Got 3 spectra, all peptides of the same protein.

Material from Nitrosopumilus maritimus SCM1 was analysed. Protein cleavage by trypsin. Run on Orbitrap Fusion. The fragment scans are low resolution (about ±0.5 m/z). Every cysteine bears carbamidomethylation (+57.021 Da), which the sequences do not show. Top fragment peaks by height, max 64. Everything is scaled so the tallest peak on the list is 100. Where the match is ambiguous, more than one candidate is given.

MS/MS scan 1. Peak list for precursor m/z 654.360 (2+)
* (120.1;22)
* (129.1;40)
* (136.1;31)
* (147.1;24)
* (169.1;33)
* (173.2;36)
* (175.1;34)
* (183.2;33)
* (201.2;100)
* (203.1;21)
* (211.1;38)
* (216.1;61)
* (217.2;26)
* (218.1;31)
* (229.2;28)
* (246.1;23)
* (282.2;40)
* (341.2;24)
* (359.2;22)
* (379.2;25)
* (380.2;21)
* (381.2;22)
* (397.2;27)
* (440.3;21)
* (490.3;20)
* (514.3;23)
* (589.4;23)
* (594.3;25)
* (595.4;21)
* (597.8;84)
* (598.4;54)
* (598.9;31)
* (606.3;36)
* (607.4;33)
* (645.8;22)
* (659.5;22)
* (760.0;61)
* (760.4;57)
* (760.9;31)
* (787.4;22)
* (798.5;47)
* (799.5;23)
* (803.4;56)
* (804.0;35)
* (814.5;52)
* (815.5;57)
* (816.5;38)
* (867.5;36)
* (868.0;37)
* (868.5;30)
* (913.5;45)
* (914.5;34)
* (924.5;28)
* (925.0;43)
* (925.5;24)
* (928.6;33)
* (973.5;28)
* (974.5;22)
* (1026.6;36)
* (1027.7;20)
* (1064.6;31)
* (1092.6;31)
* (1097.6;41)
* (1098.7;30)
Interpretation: LPALDGFGPVGHK - secure
Interpreted peaks:
  120.1 immonium F
  129.1 y1-H2O+
  147.1 y1+
  183.2 a2+
  211.1 b2+
  282.2 b3+
  341.2 y3+
  440.3 y4+
  594.3 y6+
  597.8 y12++
  798.5 y8+
  799.5 y8+ iso1
  913.5 y9+
  1026.6 y10+
  1027.7 y10+ iso1
  1097.6 y11+
  1098.7 y11+ iso1

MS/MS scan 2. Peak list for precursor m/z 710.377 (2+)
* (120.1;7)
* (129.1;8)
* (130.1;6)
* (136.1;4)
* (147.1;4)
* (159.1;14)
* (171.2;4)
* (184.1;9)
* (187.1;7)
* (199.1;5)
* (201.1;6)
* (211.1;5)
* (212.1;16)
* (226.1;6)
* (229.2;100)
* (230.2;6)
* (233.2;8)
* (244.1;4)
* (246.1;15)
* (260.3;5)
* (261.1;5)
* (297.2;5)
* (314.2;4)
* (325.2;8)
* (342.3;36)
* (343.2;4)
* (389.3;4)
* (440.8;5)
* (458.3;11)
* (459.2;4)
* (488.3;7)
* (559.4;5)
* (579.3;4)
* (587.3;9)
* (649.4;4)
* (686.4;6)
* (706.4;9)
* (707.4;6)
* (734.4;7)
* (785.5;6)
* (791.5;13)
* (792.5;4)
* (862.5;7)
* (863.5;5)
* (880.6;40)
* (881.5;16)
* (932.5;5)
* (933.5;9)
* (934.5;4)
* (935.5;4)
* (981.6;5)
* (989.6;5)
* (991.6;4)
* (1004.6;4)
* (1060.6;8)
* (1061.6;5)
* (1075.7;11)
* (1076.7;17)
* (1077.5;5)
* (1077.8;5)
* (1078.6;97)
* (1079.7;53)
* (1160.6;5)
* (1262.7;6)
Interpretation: NNIPTPGFWVFK - secure
Interpreted peaks:
  120.1 immonium F
  129.1 y1-H2O+
  147.1 y1+
  159.1 immonium W
  201.1 a2+
  211.1 b2-H2O+
  212.1 b2-NH3+
  229.2 b2+
  314.2 a3+
  325.2 b3-NH3+
  342.3 b3+
  440.8 y7++
  579.3 y4+
  587.3 y10-H2O++
  862.5 y7-H2O+
  880.6 y7+
  881.5 y7+ iso1
  981.6 y8+
  1060.6 y9-H2O+
  1078.6 y9+
  1079.7 y9+ iso1

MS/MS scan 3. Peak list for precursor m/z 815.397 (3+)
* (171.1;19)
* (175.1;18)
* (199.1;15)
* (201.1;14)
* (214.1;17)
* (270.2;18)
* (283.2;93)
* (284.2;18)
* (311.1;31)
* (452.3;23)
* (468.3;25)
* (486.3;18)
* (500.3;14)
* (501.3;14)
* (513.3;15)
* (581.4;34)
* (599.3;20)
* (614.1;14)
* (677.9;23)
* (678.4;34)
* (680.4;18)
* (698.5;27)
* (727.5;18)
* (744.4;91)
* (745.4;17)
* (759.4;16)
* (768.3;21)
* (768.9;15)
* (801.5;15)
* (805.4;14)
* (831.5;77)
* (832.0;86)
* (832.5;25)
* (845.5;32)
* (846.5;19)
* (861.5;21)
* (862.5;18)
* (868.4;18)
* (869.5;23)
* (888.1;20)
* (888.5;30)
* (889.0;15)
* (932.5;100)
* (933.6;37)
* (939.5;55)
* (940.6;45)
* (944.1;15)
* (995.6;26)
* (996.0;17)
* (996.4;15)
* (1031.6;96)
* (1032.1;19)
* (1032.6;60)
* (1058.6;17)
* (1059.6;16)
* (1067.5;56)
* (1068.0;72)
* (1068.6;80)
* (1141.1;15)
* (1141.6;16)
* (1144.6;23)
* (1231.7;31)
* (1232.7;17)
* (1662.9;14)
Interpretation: YFGSSQLPETEHEPDLTQPLR - secure
Interpreted peaks:
  175.1 y1+
  270.2 y2-H2O+
  283.2 a2+
  311.1 b2+
  513.3 y4+
  614.1 y5+
  727.5 y6+
  744.4 b13-H2O++
  831.5 y14++
  888.1 y15++
  939.5 y8+
  995.6 y17++
  1058.6 y19-H2O++
  1068.0 y19++
  1068.6 y9+
  1141.1 y20++

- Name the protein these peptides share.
  D-alanine--D-alanine ligase (Nmar_1008, A9A3H2).

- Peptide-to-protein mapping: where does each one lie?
  NNIPTPGFWVFK (149-160), YFGSSQLPETEHEPDLTQPLR (348-368), LPALDGFGPVGHK (701-713).

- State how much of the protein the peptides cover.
  46 of 743 residues, which is 6%.